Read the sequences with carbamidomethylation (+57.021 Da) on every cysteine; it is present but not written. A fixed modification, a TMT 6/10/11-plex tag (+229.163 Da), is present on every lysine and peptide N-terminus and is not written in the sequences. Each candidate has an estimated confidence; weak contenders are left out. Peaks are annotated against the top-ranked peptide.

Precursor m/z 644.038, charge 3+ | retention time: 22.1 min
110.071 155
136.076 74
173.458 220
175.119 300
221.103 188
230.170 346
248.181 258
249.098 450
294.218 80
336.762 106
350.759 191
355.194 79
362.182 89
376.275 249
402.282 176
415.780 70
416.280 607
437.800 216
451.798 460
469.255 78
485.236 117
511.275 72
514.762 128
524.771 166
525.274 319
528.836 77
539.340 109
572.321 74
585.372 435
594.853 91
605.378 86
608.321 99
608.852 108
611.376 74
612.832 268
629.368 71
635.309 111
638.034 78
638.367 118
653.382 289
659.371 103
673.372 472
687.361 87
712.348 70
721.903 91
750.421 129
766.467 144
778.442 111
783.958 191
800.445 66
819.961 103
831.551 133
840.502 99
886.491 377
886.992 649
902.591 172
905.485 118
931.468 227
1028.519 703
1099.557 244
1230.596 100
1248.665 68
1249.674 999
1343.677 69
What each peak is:
y1: 175.119
cleaved tag: 230.170
b1^2: 294.218
b2^2: 350.759
b3^2: 416.280
b4^2: 451.798
y9^2: 514.762
b6^2: 528.836
y5: 585.372
b7^2: 608.852
parent-18^3: 638.034
parent-17^3: 638.367
b8^2: 673.372
b9^2: 721.903
b10^2: 778.442
b11-18^2: 819.961
b3: 831.551
b4: 902.591
y8: 931.468
y9: 1028.519
y10: 1099.557
y11: 1230.596
y12: 1343.677
Top candidate: KLMAPGCEPLTVR
Reliability: 0.99
Modified residues: only the fixed ones
Intensity explained: 42%
Bonds covered: 11 of 12
Observed mass: 1929.092 Da
Residues whose order the peaks leave open: T11-V12

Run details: The origin of the sample is Homo sapiens. Recorded for this sample: material: sperm from semen; clinical group: normal. Enzyme used for proteolysis: trypsin. Instrument: Orbitrap Fusion; fragmentation: HCD.